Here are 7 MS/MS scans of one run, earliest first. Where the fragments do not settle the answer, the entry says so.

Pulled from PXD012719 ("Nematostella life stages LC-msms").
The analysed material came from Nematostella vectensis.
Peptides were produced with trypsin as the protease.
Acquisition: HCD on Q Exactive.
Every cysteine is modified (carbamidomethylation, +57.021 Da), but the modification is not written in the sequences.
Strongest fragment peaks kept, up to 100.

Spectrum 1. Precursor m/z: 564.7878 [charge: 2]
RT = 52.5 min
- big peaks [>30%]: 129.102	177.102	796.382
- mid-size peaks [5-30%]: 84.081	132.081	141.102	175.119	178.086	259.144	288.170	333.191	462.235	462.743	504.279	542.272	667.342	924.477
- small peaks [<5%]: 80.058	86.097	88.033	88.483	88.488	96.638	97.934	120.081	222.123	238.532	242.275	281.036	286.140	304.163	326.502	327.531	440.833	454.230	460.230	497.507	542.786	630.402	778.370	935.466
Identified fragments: none made
Candidates: no confident match

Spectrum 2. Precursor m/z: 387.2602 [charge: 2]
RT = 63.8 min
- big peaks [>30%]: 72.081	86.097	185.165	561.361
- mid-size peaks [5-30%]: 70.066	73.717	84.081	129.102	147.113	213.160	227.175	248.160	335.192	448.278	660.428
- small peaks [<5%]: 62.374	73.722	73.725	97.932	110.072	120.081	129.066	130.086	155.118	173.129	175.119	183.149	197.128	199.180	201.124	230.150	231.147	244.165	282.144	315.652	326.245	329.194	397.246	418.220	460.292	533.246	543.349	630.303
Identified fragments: 86.097 imm L/I; 185.165 a2; 561.361 y5; 72.081 imm V; 213.160 b2; 335.192 y3; 129.102 y1-H2O; 84.081 imm K-NH3; 448.278 y4; 147.113 y1; 660.428 y6; 248.160 y2; 227.175 int(LL); 199.180 int(LL-CO); 201.124 int(LS); 230.150 y2-H2O; 130.086 y1-NH3; 326.245 b3; 173.129 int(LS-CO); 543.349 y5-H2O
Candidates:
  LVLLSTK	95%
Theoretical neutral mass: 772.5058 Da
Precursor mass error: +0.0 ppm
Cleavages seen: 6 of 6
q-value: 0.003

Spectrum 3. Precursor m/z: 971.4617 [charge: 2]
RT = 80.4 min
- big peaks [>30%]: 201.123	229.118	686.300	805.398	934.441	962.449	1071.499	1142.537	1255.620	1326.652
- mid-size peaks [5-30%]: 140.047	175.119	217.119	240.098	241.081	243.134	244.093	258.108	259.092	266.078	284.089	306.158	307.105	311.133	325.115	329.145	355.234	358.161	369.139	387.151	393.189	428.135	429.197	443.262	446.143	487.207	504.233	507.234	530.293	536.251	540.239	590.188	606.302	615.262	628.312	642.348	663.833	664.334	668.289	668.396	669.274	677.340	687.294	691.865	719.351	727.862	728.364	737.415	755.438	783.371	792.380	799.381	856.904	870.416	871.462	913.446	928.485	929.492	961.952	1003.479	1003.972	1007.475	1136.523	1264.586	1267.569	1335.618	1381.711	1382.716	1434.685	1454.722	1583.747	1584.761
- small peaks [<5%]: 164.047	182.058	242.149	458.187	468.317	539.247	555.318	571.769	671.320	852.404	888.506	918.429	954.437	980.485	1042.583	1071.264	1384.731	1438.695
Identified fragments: 1071.499 y9; 1142.537 y10; 934.441 y8; 686.300 b6; 1255.620 y11; 962.449 prec-NH3^2; 229.118 b2; 1326.652 y12; 201.123 a2; 805.398 y7; 507.234 y4; 358.161 b3; 677.340 y6; 175.119 y1; 487.207 b4; 792.380 y14^2; 719.351 y13-NH3^2; 259.092 int(EE); 393.189 y3; 799.381 b7; 1007.475 b9; 369.139 int(EEQ-H2O); 913.446 y16^2; 606.302 y5; 856.904 y15^2; 1454.722 y13; 664.334 y12^2 13C; 961.952 prec-H2O^2; 628.312 y11^2; 387.151 int(EEQ); 728.364 y13^2 13C; 727.862 y13^2; 615.262 b5; 668.289 b6-H2O; 1264.586 b11; 663.833 y12^2; 870.416 b8; 241.081 int(EE-H2O); 1136.523 b10; 306.158 y2; 669.274 b6-NH3; 536.251 y9^2; 783.371 y14-H2O^2; 258.108 int(EQ); 243.134 int(LE); 1335.618 b12; 1434.685 b13; 240.098 int(EQ-H2O); 1584.761 y14 13C; 329.145 int(EQA); 311.133 int(EQA-H2O); 1583.747 y14; 458.187 int(EEQA); 852.404 b8-H2O; 571.769 y10^2
Candidates:
  DLEEQALAHEQAVNSMR isolated at M+1	90%
Theoretical neutral mass: 1939.9058 Da
Cleavages seen: 16 of 16

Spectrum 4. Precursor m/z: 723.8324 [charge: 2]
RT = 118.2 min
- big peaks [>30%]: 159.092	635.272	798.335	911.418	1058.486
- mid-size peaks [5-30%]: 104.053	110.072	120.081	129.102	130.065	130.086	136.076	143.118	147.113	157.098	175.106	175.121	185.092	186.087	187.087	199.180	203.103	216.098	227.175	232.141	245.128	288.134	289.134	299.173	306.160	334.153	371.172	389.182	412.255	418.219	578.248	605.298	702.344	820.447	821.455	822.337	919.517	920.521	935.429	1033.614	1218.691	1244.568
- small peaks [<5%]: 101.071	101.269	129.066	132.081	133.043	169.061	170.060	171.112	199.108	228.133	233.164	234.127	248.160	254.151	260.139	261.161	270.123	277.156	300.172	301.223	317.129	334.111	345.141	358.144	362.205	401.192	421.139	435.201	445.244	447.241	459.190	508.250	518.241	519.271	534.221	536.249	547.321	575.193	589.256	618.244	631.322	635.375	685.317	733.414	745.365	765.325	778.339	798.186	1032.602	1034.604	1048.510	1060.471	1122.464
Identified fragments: none made
Candidates: unidentified

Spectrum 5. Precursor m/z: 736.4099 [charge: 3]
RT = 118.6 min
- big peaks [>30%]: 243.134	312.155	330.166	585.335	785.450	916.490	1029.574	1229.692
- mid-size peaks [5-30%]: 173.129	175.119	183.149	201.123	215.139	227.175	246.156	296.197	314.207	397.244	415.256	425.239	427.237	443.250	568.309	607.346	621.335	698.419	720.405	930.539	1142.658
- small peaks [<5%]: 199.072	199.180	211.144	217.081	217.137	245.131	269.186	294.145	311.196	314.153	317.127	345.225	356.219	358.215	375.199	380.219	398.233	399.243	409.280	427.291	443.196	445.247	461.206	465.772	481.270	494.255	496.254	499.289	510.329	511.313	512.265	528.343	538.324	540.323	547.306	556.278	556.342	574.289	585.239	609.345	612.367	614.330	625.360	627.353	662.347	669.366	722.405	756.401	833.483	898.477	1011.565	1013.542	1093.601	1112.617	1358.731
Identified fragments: none made
Candidates: no confident match
Seems to contain ions of: IESILMSLPLEAR (2+, m/z 736.42): 175.119 y1; 243.134 b2; 246.156 y2; 330.166 b3; 375.199 y3; 443.250 b4; 585.335 y5; 698.419 y6; 785.450 y7; 916.490 y8; 1029.574 y9; 1142.658 y10; 1229.692 y11; 1358.731 y12

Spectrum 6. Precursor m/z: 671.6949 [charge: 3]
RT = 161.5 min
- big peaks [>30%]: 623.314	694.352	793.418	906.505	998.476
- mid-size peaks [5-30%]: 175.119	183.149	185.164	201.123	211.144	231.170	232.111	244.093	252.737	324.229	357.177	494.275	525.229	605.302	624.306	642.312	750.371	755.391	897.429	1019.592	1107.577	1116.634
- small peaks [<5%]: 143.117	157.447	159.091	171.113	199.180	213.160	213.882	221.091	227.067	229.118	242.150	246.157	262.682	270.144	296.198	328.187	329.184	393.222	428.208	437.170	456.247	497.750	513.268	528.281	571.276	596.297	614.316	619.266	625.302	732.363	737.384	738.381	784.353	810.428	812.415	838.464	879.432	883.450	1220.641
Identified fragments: none made
Candidates: no confident match

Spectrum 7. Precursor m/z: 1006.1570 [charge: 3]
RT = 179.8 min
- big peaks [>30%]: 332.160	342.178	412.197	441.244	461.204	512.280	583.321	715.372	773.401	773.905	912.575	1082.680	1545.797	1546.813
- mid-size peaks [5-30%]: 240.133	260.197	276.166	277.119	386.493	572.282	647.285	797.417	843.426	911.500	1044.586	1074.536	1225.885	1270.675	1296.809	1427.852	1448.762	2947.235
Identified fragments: none made
Candidates: no peptide assigned